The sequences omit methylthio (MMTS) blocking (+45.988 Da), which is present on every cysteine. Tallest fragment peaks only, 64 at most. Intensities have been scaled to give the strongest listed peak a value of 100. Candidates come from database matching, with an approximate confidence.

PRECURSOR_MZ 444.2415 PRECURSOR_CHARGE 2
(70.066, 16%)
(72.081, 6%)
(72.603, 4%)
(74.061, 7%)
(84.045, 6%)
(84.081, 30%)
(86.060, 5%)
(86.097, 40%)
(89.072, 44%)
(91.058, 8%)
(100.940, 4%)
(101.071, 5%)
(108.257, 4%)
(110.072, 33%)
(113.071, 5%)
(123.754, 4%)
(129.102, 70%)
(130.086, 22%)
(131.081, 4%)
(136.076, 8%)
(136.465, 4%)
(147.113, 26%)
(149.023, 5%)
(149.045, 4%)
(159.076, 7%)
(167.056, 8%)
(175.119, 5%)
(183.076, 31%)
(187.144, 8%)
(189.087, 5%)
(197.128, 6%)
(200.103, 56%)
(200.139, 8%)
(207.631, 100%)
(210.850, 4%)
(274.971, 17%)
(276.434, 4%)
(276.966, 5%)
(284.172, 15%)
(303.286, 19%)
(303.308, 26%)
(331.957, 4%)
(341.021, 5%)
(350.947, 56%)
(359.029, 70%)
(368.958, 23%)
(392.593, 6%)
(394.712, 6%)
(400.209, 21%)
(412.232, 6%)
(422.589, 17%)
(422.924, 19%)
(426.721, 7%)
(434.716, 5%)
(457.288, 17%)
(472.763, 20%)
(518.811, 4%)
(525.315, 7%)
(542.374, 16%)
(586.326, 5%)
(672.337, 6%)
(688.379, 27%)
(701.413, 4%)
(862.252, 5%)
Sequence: AQYLQHK (almost certain, 99%)
Chemical formula: C40H62N12O11; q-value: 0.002; Protein: High mobility group protein 2-like 1 (Hmgxb4, Q80Y32); Residues: 453-459; Taxon: Mus musculus; Observed mass: 886.468 Da
Annotated peaks:
147.11 → y1+ +K
284.17 → y2+ +H
412.23 → y3+ +Q
525.32 → y4+ +L
688.38 → y5+ +Y
200.10 → b2+ +AQ
129.10 → y1-H2O+
130.09 → y1-NH3+
400.21 → y6-NH3++
183.08 → b2-NH3+
84.05 → imm Q-NH3
84.08 → imm K-NH3
86.10 → imm L/I
101.07 → imm Q
110.07 → imm H
136.08 → imm Y

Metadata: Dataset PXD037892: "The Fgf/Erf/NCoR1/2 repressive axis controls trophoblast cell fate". The sample is from Mus musculus. Sample details: strain: TSGFP trophoblast stem cell line; material: trophoblast stem cells; genotype: Tbl1x-3xFlag overexpression; treatment: PD0325901; dose: 3 µM; extract: anti-FLAG co-immunoprecipitation of nuclear extract, on-bead digest; method: Q Exactive HF. Digest: trypsin. Fragmentation used: HCD.